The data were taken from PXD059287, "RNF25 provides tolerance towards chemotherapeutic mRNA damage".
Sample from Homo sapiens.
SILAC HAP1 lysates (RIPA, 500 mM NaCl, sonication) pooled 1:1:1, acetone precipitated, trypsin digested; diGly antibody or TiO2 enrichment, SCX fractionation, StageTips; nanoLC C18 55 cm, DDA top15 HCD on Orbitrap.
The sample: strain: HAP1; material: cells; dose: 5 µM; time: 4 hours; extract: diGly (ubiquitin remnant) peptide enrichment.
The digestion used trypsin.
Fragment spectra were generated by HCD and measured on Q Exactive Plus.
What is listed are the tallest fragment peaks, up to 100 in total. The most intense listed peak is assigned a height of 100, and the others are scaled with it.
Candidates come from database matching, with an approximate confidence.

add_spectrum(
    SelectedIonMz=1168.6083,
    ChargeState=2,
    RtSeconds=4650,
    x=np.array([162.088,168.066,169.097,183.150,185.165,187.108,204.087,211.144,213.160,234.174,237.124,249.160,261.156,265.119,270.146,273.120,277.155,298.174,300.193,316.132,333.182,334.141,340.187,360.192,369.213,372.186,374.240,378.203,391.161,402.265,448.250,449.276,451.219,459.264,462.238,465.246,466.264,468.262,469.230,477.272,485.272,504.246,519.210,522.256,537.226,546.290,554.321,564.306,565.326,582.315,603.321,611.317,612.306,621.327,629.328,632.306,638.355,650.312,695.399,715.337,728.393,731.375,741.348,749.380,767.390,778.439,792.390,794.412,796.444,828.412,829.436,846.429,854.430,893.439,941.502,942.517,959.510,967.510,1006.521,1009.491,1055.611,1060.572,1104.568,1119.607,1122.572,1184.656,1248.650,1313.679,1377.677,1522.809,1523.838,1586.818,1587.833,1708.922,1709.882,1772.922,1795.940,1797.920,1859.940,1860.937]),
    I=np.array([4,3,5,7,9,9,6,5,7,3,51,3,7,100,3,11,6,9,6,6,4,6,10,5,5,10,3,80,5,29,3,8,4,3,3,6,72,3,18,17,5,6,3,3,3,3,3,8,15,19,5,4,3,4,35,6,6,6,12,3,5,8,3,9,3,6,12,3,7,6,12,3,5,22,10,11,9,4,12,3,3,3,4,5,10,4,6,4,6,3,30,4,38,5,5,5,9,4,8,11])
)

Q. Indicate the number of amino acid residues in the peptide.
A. 20 amino acid residues.

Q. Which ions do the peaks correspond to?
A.
- 298.174: y2
- 369.213: y3
- 466.264: y4
- 629.328: y5
- 792.390: y6
- 893.439: y7
- 1006.521: y8
- 1119.607: y9
- 1248.650: y10
- 1587.833: y13
- 794.412: y13(2+)
- 1772.922: y15
- 1859.940: y16
- 265.119: b2
- 378.203: b3
- 477.272: b4
- 564.306: b5
- 621.327: b6
- 749.380: b7
- 846.429: b8
- 234.174: y2-64
- 402.265: y4-64
- 448.250: y4-18
- 565.326: y5-64
- 612.306: y5-17
- 728.393: y6-64
- 829.436: y7-64
- 1055.611: y9-64
- 1184.656: y10-64
- 1523.838: y13-64
- 1708.922: y15-64
- 1795.940: y16-64
- 360.192: b3-18
- 459.264: b4-18
- 546.290: b5-18
- 603.321: b6-18
- 731.375: b7-18
- 941.502: b9-18
- 237.124: a2
- 449.276: a4
- 169.097: internal-PA
- 183.150: internal-PL-28
- 185.165: internal-LV-28
- 187.108: internal-VS
- 211.144: internal-PL
- 213.160: internal-LV
- 249.160: internal-YL-28
- 273.120: internal-SGQ
- 277.155: internal-YL
- 300.193: internal-LVS
- 316.132: internal-PAM[Oxidation]
- 340.187: internal-PLE
- 372.186: internal-VSGQ
- 469.230: internal-PLEE
- 582.315: internal-PLEEI
- 695.399: internal-PLEEII
- 1860.937: y16 M+1

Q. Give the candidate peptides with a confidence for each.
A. TYLVSGQPLEEIITYYPAM[Oxidation]K[Label:2H(4)] 99%